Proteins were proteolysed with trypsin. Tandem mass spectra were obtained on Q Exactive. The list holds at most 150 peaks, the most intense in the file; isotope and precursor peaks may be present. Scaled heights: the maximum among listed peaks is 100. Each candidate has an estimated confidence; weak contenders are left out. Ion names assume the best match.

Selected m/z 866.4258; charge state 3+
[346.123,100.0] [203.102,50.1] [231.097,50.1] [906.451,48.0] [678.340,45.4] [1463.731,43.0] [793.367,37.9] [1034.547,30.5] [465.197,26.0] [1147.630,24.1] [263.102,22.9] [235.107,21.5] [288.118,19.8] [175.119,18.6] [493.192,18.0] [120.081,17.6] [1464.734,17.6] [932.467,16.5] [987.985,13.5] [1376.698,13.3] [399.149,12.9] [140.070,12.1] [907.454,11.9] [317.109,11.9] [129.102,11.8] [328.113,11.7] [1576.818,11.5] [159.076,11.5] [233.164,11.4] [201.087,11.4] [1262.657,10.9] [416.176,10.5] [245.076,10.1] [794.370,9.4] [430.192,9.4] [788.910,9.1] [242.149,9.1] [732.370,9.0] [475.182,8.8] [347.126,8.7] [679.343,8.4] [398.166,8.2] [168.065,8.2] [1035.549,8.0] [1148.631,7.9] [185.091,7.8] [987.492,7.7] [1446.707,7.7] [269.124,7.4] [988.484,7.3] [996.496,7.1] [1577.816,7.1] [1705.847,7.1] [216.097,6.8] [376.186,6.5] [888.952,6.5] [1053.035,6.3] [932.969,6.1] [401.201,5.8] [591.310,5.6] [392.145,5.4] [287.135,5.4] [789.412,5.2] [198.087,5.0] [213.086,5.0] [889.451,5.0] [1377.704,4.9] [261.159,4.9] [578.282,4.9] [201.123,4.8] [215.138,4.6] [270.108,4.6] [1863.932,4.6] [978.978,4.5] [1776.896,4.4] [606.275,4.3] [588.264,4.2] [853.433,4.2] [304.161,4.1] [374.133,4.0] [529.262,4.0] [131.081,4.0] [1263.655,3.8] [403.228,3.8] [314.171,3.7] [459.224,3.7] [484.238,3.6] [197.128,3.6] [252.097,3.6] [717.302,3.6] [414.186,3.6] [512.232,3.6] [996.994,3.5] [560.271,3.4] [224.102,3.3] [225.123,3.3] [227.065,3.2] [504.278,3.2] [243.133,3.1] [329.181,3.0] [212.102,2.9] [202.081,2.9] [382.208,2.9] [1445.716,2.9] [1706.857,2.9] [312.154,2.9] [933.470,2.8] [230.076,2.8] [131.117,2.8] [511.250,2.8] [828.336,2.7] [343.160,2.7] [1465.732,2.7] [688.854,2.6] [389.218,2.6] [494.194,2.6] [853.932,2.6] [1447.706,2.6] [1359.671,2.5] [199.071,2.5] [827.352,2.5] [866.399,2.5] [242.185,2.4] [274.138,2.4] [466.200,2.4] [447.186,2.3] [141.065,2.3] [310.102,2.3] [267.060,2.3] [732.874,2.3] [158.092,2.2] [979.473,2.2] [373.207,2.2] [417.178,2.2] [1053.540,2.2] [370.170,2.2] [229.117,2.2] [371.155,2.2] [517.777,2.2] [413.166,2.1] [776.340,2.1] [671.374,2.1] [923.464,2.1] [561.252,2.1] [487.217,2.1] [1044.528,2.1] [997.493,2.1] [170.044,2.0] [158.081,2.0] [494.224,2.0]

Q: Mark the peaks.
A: 120.081 imm F, 131.081 int(SA-CO), 141.065 int(SA-H2O), 158.092 y1-NH3+, 159.076 int(SA), 175.119 y1+, 198.087 int(QS-H2O), 201.087 int(AE), 201.123 int(IS), 202.081 int(SN), 203.102 a2+, 213.086 b2-H2O+, 215.138 int(EI-CO), 216.097 int(QS), 225.123 int(EI-H2O), 227.065 int(ED-H2O), 229.117 int(DL), 230.076 int(ND), 231.097 b2+, 233.164 int(FI-CO), 235.107 int(DF-CO), 242.149 int(IQ), 242.185 int(LK), 243.133 int(EI), 245.076 int(ED), 261.159 int(FI), 263.102 int(DF), 270.108 int(SAE-H2O), 287.135 y2-NH3+, 288.118 int(SAE), 304.161 y2+, 314.171 int(AEI), 317.109 int(SND), 328.113 b3-H2O+, 329.181 int(IQS), 343.160 int(NDL), 346.123 b3+, 347.126 b3+ 13C, 374.133 int(EDF-H2O), 376.186 int(DFI), 389.218 int(FIQ), 392.145 int(EDF), 401.201 int(SAEI), 403.228 y3+, 416.176 int(QSAE), 417.178 int(QSAE) 13C, 430.192 int(ISND), 465.197 a4+, 466.200 a4+ 13C, 475.182 b4-H2O+, 493.192 b4+, 494.194 b4+ 13C, 504.278 y4+, 517.777 y9++, 578.282 a5+, 588.264 b5-H2O+, 591.310 y5+, 606.275 b5+, 678.340 y6+, 679.343 y6+ 13C, 688.854 y12++, 717.302 b6-NH3+, 732.370 y13++, 732.874 y13++ 13C, 776.340 y7-NH3+, 788.910 y14++, 789.412 y14++ 13C, 793.367 y7+, 794.370 y7+ 13C, 853.433 y15++, 853.932 y15++ 13C, 888.952 y16++, 889.451 y16++ 13C, 906.451 y8+, 907.454 y8+ 13C, 923.464 y17-H2O++, 932.467 y17++, 932.969 y17++ 13C, 933.470 y17++ 13C2, 987.492 y18-H2O++, 987.985 y18-NH3++, 988.484 y18-NH3++ 13C, 996.496 y18++, 996.994 y18++ 13C, 997.493 y18++ 13C2, 1034.547 y9+, 1035.549 y9+ 13C, 1044.528 y19-NH3++, 1053.035 y19++, 1053.540 y19++ 13C, 1147.630 y10+, 1148.631 y10+ 13C, 1262.657 y11+, 1263.655 y11+ 13C, 1359.671 y12-NH3+, 1376.698 y12+, 1377.704 y12+ 13C, 1445.716 y13-H2O+, 1446.707 y13-NH3+, 1447.706 y13-NH3+ 13C, 1463.731 y13+, 1464.734 y13+ 13C, 1465.732 y13+ 13C2, 1576.818 y14+, 1577.816 y14+ 13C, 1705.847 y15+, 1706.857 y15+ 13C, 1776.896 y16+, 1863.932 y17+

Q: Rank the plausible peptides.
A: TEDFIQSAEISNDLKIDSSTVER (high, 99%)

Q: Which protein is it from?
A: Ataxin-1 (Atxn1, P54254), residues 571 to 593.

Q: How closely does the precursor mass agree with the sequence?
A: By calculation the m/z is 866.4241, which means an error of +2.0 ppm.

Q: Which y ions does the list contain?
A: y1, y2, y3, y4, y5, y6, y7, y8, y9, y10, y11, y12, y13, y14, y15, y16, y17, y18 and y19.

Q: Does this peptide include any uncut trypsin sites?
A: Count: 1. Location: after K15.